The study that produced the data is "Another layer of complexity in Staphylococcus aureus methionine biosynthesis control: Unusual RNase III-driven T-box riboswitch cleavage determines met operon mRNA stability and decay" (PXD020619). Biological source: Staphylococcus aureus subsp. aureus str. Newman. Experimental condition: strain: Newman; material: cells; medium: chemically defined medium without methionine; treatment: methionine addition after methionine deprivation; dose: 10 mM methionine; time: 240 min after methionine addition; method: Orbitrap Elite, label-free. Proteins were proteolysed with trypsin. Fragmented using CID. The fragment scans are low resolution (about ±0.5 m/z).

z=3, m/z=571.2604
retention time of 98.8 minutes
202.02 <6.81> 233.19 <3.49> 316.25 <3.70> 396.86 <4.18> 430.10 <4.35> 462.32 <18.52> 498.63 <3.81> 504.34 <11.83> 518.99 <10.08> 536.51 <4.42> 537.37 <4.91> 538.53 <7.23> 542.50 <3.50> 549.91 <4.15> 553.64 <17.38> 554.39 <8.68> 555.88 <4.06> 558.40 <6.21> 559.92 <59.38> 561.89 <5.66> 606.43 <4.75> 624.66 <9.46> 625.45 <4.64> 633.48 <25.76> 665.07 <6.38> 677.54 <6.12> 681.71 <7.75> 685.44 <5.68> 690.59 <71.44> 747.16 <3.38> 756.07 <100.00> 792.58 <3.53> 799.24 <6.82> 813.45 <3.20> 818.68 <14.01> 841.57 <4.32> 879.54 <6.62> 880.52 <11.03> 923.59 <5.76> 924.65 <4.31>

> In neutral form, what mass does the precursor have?
Taking the proton mass 1.00728 off the m/z and then multiplying by 3 gives 1710.759 Da.

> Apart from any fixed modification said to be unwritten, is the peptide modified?
Nope.

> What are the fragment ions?
y4 (606.43), y5 (677.54), y6 (792.58), y6++ (396.86), y7 (923.59), y7++ (462.32), y8++ (518.99), y10++ (633.48), y11++ (690.59), y12++ (756.07), y12+++ (504.34), b10++ (553.64), y10-H2O++ (624.66), b3-NH3 (316.25), b5-NH3 (558.40), y7 isotope (924.65)

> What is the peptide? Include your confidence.
SNMNQTIMDAFHFR [confident]

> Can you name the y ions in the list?
y4, y5, y6, y7, y8, y10, y11 and y12.

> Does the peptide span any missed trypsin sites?
Count: 0.

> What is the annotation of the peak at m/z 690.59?
m/z 690.59 corresponds to y11++, i.e. the last 11 residues (NQTIMDAFHFR), charge 2+.